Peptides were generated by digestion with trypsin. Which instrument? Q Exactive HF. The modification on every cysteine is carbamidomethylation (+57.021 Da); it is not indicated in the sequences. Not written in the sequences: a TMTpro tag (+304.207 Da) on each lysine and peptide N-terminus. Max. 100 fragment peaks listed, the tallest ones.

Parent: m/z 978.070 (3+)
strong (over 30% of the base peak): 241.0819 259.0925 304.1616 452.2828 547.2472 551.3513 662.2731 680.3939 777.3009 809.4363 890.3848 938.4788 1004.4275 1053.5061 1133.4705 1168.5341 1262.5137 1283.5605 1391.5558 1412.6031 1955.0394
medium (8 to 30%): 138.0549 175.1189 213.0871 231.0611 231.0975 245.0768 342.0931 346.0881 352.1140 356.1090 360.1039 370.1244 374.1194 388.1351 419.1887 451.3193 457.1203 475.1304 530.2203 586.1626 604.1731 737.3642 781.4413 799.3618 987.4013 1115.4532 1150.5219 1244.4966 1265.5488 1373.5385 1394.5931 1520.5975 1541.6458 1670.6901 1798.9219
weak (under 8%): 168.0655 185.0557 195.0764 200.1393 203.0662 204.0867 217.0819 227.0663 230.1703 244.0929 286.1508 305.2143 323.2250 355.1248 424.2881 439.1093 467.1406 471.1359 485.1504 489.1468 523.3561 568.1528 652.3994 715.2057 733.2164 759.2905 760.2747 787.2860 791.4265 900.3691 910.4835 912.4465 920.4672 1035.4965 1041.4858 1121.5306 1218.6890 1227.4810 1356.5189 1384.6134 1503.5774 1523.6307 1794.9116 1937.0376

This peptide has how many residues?
Number of residues: 21.

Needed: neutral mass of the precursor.
The m/z less the proton mass (1.00728), all multiplied by 3, is 2931.188 Da.

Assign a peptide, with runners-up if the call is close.
FVEEEDDDEEEEENLDDQDER (confidence 99%)

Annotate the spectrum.
y1 175.12
internal DD-CO 203.07
internal ED-CO 217.08
internal ED-H2O 227.07
internal DD 231.06
internal EE-CO 231.10
internal EE-H2O 241.08
internal EN 244.09
internal ED 245.08
internal EE 259.09
y2-H2O 286.15
y2 304.16
whole tag 305.21
internal EDD-H2O 342.09
internal DDD 346.09
internal EED-H2O 356.11
internal EDD 360.10
internal EEE-H2O 370.12
internal EED 374.12
internal EEE 388.14
y3 419.19
a1 424.29
b1 452.28
internal EDDD 475.13
internal EEDD 489.15
a2 523.36
y4-NH3 530.22
y4 547.25
b2 551.35
a3 652.40
y5 662.27
b3 680.39
y6-H2O 759.29
y6-NH3 760.27
y6 777.30
a4 781.44
b4-H2O 791.43
b4 809.44
y7 890.38
a5 910.48
b5-H2O 920.47
b5 938.48
y8-NH3 987.40
y8 1004.43
b6-H2O 1035.50
b6 1053.51
y9-H2O 1115.45
y9 1133.47
b7-H2O 1150.52
b7 1168.53
y10-H2O 1244.50
y10 1262.51
b8-H2O 1265.55
b8 1283.56
y11-H2O 1373.54
a9 1384.61
y11 1391.56
b9-H2O 1394.59
b9 1412.60
y12-NH3 1503.58
y12 1520.60
b10-H2O 1523.63
b10 1541.65
b11 1670.69

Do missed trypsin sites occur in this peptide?
Missed sites: 0.

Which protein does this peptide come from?
RCG33799 (rCG_33799, A6HH23), residues 30 to 50; it is shared, with other genes numbering 1.

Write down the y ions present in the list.
y1, y2, y3, y4, y5, y6, y7, y8, y9, y10, y11 and y12.